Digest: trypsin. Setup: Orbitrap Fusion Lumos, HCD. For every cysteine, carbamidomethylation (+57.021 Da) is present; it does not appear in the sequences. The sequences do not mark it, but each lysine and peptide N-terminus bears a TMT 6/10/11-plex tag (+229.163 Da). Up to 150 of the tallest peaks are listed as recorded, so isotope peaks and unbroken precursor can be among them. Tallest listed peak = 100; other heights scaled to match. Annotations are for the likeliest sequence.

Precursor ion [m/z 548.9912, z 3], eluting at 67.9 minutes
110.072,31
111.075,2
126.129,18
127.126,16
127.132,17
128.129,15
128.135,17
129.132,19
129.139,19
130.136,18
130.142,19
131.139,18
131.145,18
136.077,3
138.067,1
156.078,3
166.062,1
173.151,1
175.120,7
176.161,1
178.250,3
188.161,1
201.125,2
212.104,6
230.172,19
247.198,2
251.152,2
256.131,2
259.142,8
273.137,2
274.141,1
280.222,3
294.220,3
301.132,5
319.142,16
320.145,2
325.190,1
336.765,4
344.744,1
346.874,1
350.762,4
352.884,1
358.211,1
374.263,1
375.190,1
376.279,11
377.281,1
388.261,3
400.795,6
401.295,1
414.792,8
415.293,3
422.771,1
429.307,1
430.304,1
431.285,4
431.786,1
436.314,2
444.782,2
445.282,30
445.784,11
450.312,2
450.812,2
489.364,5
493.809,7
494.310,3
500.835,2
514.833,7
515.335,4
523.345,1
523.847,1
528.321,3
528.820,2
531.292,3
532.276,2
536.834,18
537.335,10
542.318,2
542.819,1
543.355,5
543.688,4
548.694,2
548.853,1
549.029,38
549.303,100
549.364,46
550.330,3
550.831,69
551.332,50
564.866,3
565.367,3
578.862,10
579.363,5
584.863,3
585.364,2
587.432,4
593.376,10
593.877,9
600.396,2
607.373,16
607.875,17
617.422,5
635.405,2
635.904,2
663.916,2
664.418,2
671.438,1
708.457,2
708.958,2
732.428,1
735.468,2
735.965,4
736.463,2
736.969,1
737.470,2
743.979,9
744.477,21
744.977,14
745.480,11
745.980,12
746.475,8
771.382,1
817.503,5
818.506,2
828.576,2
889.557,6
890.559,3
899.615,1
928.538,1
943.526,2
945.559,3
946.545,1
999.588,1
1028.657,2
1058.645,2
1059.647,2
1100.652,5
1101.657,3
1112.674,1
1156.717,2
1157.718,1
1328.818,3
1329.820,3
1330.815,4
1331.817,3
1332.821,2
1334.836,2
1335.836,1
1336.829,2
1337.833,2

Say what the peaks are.
110.072 [imm. H] | 111.075 [imm. H 13C] | 126.129 [tag reporter] | 127.126 [tag reporter] | 127.132 [tag reporter] | 128.129 [tag reporter] | 128.135 [tag reporter] | 129.132 [tag reporter] | 129.139 [tag reporter] | 130.136 [tag reporter] | 130.142 [tag reporter] | 131.139 [tag reporter] | 131.145 [tag reporter] | 136.077 [imm. Y] | 230.172 [whole tag] | 294.220 [b1++] | 301.132 [y2-H2O] | 319.142 [y2] | 320.145 [y2 13C] | 325.190 [internal PNI] | 344.744 [b2++] | 388.261 [b3++] | 445.282 [b4++] | 445.784 [b4++ 13C] | 493.809 [b5++] | 494.310 [b5++ 13C] | 542.318 [b6-NH3++] | 542.819 [b6-NH3++ 13C] | 550.831 [b6++] | 551.332 [b6++ 13C] | 587.432 [b1] | 607.373 [b7++] | 607.875 [b7++ 13C] | 663.916 [b8++] | 664.418 [b8++ 13C] | 889.557 [b4] | 890.559 [b4 13C] | 1100.652 [b6] | 1101.657 [b6 13C]

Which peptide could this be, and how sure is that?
{"KTSNPNIIHY": 0.99}

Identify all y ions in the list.
y2.

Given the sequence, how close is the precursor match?
The calculated m/z equals 548.9873; accordingly, the error equals +7.1 ppm.

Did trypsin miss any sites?
The missed-cleavage count is 1, with no cut after K1.